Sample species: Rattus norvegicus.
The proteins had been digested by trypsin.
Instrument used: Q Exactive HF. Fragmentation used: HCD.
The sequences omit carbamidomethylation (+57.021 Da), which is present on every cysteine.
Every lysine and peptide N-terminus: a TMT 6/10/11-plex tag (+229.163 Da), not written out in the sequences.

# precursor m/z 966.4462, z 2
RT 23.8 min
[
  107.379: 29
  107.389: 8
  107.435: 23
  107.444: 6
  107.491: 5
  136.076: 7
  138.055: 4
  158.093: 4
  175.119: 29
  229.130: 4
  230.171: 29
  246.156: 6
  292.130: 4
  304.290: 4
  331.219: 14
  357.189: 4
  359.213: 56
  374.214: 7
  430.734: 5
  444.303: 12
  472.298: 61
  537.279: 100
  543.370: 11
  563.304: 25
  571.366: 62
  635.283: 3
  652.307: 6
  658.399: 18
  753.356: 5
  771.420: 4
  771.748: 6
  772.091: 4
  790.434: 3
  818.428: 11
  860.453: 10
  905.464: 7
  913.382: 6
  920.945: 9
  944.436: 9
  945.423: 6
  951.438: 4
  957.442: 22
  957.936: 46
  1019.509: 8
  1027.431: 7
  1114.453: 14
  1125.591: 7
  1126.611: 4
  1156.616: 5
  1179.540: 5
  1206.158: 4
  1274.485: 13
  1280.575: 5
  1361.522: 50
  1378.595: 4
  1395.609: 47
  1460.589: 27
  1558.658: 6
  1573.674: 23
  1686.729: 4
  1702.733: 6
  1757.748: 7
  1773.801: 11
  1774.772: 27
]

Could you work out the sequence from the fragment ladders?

Given a precursor m/z of 966.4462 and a charge of 2+, the neutral mass equals 1930.878 Da.

y-ion series, C-terminus onward, starting at 19.018 (water plus a proton):
y1 175.119: +156.101 = R
y2 246.156: +71.037 = A
y3 374.214: +128.058 = Q
y4 537.279: +163.065 = Y
y5 652.307: +115.028 = D
y6 753.356: +101.049 = T
y7 913.382: +160.026 = C(+57.02)
y8 1027.431: +114.049 = N
y9 1114.453: +87.022 = S
y10 1274.485: +160.032 = C(+57.02)
y11 1361.522: +87.037 = S
y12 1460.589: +99.067 = V
y13 1573.674: +113.085 = L/I
The gap from the last y ion to the whole peptide (MH+) is 358.21, which corresponds to E with the terminal +229.16

Beginning at a proton (1.007), read the b ions from the N-terminus:
b1 359.213: +358.206 = E with the terminal +229.16
b2 472.298: +113.085 = L/I
b3 571.366: +99.068 = V
b4 658.399: +87.033 = S
b5 818.428: +160.029 = C(+57.02)
b6 905.464: +87.036 = S
b7 1019.509: +114.045 = N
b8 1179.540: +160.031 = C(+57.02)
b9 1280.575: +101.035 = T
b10 1395.609: +115.034 = D
b11 1558.658: +163.049 = Y
b12 1686.729: +128.071 = Q
b13 1757.748: +71.019 = A
From the end of the b ladder to the whole peptide (MH+, less water): 156.13 = R

Peptide matched to the spectrum: ELVSCSNCTDYQAR, computed mass 1930.872 Da. Caveat: nothing in these steps tells L from I.

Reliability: 99%
Annotated peaks: 136.076 is Y immonium; 158.093 is y1-NH3; 175.119 is y1; 229.130 is y2-NH3; 230.171 is intact tag; 246.156 is y2; 292.130 is internal-YQ; 331.219 is a1; 357.189 is y3-NH3; 359.213 is b1; 374.214 is y3; 444.303 is a2; 472.298 is b2; 537.279 is y4; 543.370 is a3; 571.366 is b3; 635.283 is y5-NH3; 652.307 is y5; 658.399 is b4; 753.356 is y6; 790.434 is a5; 818.428 is b5; 905.464 is b6; 913.382 is y7; 957.442 is p-H2O(2+); 957.936 is p-NH3(2+); 1019.509 is b7; 1027.431 is y8; 1114.453 is y9; 1179.540 is b8; 1274.485 is y10; 1280.575 is b9; 1361.522 is y11; 1378.595 is b10-NH3; 1395.609 is b10; 1460.589 is y12; 1558.658 is b11; 1573.674 is y13; 1686.729 is b12; 1757.748 is b13